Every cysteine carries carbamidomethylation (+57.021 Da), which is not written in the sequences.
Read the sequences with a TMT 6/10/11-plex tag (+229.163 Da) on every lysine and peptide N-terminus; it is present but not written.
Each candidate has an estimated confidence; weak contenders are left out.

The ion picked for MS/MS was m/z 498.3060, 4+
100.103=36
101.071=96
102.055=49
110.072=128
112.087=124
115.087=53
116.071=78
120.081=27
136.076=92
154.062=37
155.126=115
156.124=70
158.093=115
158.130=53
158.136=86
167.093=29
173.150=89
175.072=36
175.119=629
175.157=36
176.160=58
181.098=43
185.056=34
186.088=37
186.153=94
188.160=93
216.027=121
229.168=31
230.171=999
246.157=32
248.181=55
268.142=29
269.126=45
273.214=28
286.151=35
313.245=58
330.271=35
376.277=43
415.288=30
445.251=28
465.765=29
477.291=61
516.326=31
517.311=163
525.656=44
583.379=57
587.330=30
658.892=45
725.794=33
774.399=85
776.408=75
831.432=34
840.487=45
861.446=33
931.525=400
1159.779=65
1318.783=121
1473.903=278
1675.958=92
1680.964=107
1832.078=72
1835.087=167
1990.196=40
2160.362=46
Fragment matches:
175.119 → y1
517.311 → y4
831.432 → y7
1159.779 → b4
1473.903 → b7
525.656 → b8³⁺
158.093 → y1-NH3
286.151 → y2-NH3
1990.196 → prec
101.071 → immonium Q
112.087 → immonium R-NH3
230.171 → tag ion
Peptide: SKQKAQDTLQR
Conf.: probable, 90%
Elemental formula: C77[13C]12H155N22[15N]3O25 | Monoisotopic mass: 1989.1940 Da | Precursor error: +0.5 ppm | Protein: CCAAT/enhancer-binding protein gamma (CEBPG, P53567) | Protein's organism: Homo sapiens | Measured neutral mass: 1989.195 Da | Stretches of unproven order: S1-K4, A5-D7, L9-Q10

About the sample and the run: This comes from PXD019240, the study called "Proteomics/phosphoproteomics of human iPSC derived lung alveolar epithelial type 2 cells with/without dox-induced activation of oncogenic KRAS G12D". The material is from Homo sapiens. Digestion enzyme: trypsin. MS/MS acquired on Q Exactive HF-X. Fragment m/z values are singly charged equivalents where a charge could be assigned, and as recorded otherwise.